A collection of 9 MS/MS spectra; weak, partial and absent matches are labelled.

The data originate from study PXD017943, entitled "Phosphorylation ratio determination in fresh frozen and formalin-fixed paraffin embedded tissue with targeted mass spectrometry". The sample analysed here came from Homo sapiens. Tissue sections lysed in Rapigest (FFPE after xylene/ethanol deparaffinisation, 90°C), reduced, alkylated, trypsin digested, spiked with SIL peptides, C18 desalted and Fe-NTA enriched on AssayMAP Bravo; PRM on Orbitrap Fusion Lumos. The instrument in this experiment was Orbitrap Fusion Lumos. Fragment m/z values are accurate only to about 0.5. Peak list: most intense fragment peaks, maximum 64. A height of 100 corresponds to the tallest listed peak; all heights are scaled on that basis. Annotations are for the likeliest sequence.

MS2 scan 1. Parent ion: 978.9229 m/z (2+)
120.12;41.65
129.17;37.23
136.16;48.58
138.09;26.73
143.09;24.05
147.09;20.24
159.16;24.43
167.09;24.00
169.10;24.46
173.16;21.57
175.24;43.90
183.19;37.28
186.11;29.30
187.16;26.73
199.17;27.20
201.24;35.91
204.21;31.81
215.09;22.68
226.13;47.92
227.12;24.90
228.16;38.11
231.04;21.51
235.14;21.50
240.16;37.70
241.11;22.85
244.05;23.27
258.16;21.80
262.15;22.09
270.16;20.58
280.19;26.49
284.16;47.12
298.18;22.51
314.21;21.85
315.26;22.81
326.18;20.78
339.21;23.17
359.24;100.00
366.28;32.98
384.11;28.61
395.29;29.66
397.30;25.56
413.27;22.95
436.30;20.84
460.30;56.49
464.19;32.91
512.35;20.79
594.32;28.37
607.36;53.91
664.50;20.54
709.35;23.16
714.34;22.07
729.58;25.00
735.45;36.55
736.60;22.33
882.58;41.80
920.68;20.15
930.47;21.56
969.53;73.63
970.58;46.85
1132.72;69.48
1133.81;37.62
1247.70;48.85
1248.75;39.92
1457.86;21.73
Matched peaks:
- 359.24: y3
- 969.53: y8
- 1132.72: y9
- 460.30: y4
- 607.36: y5
- 1247.70: y10
- 136.16: Imm-Y
- 970.58: y8 isotope
- 175.24: y1
- 882.58: y7
- 120.12: Imm-F
- 1248.75: y10 isotope
- 228.16: b3-H3PO4
- 1133.81: y9 isotope
- 735.45: y6
- 395.29: b4-H2O
- 729.58: y12++
- 159.16: b2
- 413.27: b4
- 315.26: b4-H3PO4
- 298.18: a3
- 736.60: y6 isotope
- 262.15: y2
- 1457.86: y12
- 326.18: b3
Top candidate: ASS(ph)SSPLDYSFQFTPSR (confidence 0.35) or ASSSS(ph)PLDYSFQFTPSR (confidence 0.25) or ASSS(ph)SPLDYSFQFTPSR (confidence 0.20) or AS(ph)SSSPLDYSFQFTPSR (confidence 0.15)
The peaks do not settle the modification site.
Protein: Serine/threonine-protein kinase PAK 5 (PAK5, Q9P286); Taxon: Homo sapiens; Neutral mass: 1955.831 Da

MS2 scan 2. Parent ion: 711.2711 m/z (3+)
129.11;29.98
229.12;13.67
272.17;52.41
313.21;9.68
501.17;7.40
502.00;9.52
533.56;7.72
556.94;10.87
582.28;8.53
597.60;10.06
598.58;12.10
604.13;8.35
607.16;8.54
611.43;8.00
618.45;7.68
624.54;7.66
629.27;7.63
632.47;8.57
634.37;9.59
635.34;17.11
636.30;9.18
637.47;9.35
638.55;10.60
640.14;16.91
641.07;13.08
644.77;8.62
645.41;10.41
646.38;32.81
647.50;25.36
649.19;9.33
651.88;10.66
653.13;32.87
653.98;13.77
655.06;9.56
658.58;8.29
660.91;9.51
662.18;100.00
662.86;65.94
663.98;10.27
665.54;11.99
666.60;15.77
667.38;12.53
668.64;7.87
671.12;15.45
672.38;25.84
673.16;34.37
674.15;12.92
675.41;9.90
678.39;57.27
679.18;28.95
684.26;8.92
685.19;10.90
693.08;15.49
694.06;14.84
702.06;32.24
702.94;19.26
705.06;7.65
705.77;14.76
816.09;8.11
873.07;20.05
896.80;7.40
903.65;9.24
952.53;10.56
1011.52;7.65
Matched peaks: -
Top candidate: no confident match
Neutral mass: 2130.791 Da

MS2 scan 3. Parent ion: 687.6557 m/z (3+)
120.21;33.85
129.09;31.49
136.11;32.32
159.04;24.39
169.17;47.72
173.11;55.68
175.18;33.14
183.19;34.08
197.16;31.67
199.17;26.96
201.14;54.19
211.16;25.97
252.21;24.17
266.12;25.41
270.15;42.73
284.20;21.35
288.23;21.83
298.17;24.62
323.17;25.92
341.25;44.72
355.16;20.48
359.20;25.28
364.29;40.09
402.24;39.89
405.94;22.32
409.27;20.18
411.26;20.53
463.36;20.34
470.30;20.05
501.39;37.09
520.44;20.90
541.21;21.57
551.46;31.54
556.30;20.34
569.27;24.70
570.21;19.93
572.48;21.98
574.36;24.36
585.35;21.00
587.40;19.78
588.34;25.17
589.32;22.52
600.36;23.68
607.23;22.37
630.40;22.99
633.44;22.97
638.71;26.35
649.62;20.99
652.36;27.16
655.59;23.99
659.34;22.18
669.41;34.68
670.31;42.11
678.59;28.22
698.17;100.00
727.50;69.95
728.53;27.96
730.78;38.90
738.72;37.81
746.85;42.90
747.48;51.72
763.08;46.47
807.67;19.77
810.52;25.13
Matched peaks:
- 698.17: y12++ or y13-H3PO4++
- 727.50: y6
- 173.11: a2
- 201.14: b2
- 341.25: b4-H2O
- 746.85: y13++
- 270.15: b3-H2O
- 364.29: y6++
- 402.24: y3
- 501.39: y4
- 175.18: y1
- 728.53: y6 isotope
- 359.20: b4
- 810.52: y7-H3PO4
- 569.27: b6
- 630.40: y5
- 405.94: y7-H3PO4++
- 288.23: b3
- 556.30: y10-H3PO4++
Top candidate: AESAPLPVSADDT(ph)PEVLNR (confidence 0.98)
Mods: phosphorylation on T13; Monoisotopic mass: 2059.9463 Da; Explained intensity: 38%; Protein: Phosphatidate cytidylyltransferase 2 (CDS2, O95674); Taxon: Homo sapiens; Neutral mass: 2059.945 Da

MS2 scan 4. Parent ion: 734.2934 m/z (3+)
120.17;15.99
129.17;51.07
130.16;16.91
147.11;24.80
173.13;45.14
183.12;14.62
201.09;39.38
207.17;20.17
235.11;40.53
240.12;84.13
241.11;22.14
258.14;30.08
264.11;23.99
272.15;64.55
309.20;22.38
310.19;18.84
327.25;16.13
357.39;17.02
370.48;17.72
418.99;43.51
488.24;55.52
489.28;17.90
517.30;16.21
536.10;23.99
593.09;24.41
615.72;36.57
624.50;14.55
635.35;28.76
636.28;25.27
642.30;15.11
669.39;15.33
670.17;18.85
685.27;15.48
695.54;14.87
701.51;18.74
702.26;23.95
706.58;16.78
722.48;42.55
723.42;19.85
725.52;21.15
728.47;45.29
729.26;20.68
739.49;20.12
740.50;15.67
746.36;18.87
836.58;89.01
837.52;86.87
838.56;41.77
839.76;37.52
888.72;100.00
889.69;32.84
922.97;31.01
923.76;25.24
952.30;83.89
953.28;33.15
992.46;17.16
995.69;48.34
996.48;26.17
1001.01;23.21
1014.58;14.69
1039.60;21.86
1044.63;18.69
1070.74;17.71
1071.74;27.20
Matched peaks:
- 952.30: y8
- 272.15: y2
- 488.24: y4
- 728.47: prec-H2O+++
- 173.13: a2
- 722.48: y6
- 201.09: b2
- 953.28: y8 isotope
- 635.35: y5
- 1001.01: y17++
- 723.42: y6 isotope
- 1044.63: y18++
- 489.28: y4 isotope
- 120.17: Imm-F
- 183.12: b2-H2O
Top candidate: LSSSDRYS(ph)DASDDSFSEPR (confidence 0.35) or LSSS(ph)DRYSDASDDSFSEPR (confidence 0.25) or LSS(ph)SDRYSDASDDSFSEPR (confidence 0.25)
The peaks do not settle the modification site.
Protein: CTP synthase 2 (CTPS2, Q9NRF8); Taxon: Homo sapiens; Neutral mass: 2199.858 Da

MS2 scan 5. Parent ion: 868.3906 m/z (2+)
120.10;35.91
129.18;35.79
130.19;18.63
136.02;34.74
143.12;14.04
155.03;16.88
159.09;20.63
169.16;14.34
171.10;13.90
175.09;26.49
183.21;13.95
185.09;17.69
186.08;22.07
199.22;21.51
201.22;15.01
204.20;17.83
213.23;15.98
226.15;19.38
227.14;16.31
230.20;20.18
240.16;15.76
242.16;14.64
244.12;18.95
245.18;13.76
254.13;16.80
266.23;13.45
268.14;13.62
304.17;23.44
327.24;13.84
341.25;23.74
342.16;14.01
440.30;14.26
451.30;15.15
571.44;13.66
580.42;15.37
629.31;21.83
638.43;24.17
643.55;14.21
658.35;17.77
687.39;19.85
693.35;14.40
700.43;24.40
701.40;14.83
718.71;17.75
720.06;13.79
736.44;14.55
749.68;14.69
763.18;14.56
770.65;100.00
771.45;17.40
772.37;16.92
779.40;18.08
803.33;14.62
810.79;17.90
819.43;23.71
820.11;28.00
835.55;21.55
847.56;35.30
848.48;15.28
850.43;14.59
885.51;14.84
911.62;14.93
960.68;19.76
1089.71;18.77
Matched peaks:
- 120.10: Imm-F
- 847.56: y7
- 175.09: y1
- 700.43: y6
- 819.43: prec-H3PO4++
- 304.17: y2
- 629.31: y5 or b5-H2O
- 960.68: y8
- 1089.71: y9
- 254.13: b3-H3PO4
- 848.48: y7 isotope
- 749.68: y12++
Top candidate: S(ph)AIS(ph)KEIFAPLDER (confidence 0.99)
Mods: phosphorylation on S1 and phosphorylation on S4; Monoisotopic mass: 1734.7631 Da; Explained intensity: 22%; Protein: Syntaxin-binding protein 6 (STXBP6, Q8NFX7); Taxon: Homo sapiens; Neutral mass: 1734.767 Da

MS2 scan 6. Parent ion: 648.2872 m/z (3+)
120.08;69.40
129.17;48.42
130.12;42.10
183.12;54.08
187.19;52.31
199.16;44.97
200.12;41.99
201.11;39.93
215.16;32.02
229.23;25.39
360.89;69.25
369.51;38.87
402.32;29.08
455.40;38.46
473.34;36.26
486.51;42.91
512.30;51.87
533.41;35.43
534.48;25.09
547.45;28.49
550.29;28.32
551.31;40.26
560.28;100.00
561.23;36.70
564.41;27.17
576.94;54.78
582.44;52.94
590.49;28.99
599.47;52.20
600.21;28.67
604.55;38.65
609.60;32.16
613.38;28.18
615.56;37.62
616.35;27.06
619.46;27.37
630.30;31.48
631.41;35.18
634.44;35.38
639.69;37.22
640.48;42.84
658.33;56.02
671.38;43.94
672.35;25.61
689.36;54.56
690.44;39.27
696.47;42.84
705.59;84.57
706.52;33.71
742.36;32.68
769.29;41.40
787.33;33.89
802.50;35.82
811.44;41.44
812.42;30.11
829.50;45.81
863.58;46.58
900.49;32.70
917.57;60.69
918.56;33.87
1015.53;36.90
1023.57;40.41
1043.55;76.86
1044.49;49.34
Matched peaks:
- 560.28: y6-H3PO4
- 1043.55: b10
- 658.33: y6
- 689.36: y7-H3PO4
- 183.12: a2
- 582.44: b6
- 1044.49: b10 isotope
- 129.17: y1-H2O
- 829.50: b8
- 615.56: prec-H3PO4+++
- 1015.53: y9
- 561.23: y6-H3PO4 isotope
- 473.34: y5-H3PO4
- 802.50: y8-H3PO4
- 787.33: y7
- 900.49: y8
- 742.36: b7
- 402.32: y4-H3PO4
- 564.41: b6-H2O
Top candidate: LPVGSQC(cam)SVDLESAS(ph)GEK (confidence 0.98)
Mods: carbamidomethylation on C7 and phosphorylation on S15; Monoisotopic mass: 1941.8391 Da; Explained intensity: 33%; Protein: Tenascin (TNC, P24821); Taxon: Homo sapiens; Neutral mass: 1941.840 Da

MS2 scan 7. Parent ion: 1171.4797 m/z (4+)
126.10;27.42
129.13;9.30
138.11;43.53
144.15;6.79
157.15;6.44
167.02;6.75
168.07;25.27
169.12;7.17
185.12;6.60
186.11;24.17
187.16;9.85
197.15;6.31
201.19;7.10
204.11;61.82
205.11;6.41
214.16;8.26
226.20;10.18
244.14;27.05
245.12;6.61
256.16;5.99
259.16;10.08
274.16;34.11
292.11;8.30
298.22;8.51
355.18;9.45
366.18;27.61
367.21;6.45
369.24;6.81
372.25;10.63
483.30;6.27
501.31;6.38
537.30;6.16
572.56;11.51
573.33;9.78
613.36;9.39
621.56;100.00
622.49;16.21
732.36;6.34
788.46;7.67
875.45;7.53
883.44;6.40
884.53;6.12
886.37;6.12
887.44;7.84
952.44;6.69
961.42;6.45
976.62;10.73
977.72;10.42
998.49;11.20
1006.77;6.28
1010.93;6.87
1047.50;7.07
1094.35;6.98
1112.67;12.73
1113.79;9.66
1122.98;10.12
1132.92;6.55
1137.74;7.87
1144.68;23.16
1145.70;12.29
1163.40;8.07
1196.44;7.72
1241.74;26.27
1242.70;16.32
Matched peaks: -
Top candidate: no reliable match
Neutral mass: 4681.890 Da

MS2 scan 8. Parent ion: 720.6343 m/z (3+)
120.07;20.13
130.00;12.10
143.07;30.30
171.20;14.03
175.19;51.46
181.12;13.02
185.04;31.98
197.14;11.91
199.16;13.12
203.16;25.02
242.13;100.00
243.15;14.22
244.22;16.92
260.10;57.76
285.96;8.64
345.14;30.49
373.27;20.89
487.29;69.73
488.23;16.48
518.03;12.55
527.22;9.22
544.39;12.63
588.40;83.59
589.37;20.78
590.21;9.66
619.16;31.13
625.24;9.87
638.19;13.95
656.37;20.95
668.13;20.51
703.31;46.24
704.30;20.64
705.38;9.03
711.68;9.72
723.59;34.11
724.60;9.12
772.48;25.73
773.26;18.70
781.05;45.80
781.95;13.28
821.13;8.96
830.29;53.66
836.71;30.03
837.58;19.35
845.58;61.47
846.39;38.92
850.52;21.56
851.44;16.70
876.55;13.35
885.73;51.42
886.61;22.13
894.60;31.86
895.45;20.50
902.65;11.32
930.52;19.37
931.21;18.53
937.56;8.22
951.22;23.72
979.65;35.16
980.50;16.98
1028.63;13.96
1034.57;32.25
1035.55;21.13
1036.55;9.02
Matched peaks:
- 242.13: b3-H2O
- 588.40: y5
- 487.29: y4
- 845.58: y15-H3PO4++
- 260.10: b3
- 830.29: y14++ or b8
- 175.19: y1
- 703.31: y6
- 781.05: y14-H3PO4++
- 979.65: y17++
- 723.59: y13-H3PO4++
- 1034.57: y9
- 894.60: y15++
- 772.48: y13++
- 203.16: b2
- 951.22: y16++
- 850.52: y7
- 1035.55: y9 isotope
- 373.27: b4
- 589.37: y5 isotope
- 704.30: y6 isotope
- 120.07: Imm-F
- 930.52: y17-H3PO4++
- 244.22: y4++
- 488.23: y4 isotope
- 518.03: y9++
- 937.56: y8
Top candidate: DSGLEDGRES(ph)PSFDTPSQR (confidence 0.98)
Mods: phosphorylation on S10; Monoisotopic mass: 2158.8804 Da; Explained intensity: 60%; Protein: Sodium-driven chloride bicarbonate exchanger (SLC4A10, Q6U841); Taxon: Homo sapiens; Neutral mass: 2158.881 Da

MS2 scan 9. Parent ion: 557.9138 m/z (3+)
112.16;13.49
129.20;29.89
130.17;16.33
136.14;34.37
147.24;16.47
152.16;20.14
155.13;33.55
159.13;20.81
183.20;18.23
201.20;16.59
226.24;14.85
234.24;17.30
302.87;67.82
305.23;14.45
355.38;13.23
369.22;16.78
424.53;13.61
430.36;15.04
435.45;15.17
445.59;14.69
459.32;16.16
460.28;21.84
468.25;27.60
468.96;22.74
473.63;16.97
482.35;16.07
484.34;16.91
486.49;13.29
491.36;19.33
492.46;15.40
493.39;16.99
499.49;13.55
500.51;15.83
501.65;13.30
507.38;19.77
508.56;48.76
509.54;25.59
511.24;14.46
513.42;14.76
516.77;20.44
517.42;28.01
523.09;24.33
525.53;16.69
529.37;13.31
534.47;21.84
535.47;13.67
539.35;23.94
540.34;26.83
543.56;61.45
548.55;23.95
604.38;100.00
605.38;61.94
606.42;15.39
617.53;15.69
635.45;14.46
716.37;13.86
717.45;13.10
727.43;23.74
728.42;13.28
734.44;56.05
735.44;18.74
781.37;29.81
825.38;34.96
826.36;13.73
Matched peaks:
- 734.44: y6
- 825.38: b7
- 129.20: y1-H2O
- 727.43: b7-H3PO4
- 534.47: b9++
- 159.13: Imm-W
- 491.36: y4
- 735.44: y6 isotope
- 234.24: y2
- 147.24: y1
- 226.24: b2
- 511.24: b5-H3PO4
- 635.45: b11-H3PO4++
- 305.23: y3
- 716.37: y6-H2O
- 826.36: b7 isotope
- 424.53: y7++
- 728.42: b7-H3PO4 isotope
Top candidate: KPS(ph)SETDIENWASK (confidence 0.40) or KPSSET(ph)DIENWASK (confidence 0.35) or KPSS(ph)ETDIENWASK (confidence 0.25)
The peaks do not settle the modification site.
Protein: Rho GTPase-activating protein 39 (ARHGAP39, Q9C0H5); Taxon: Homo sapiens; Neutral mass: 1670.720 Da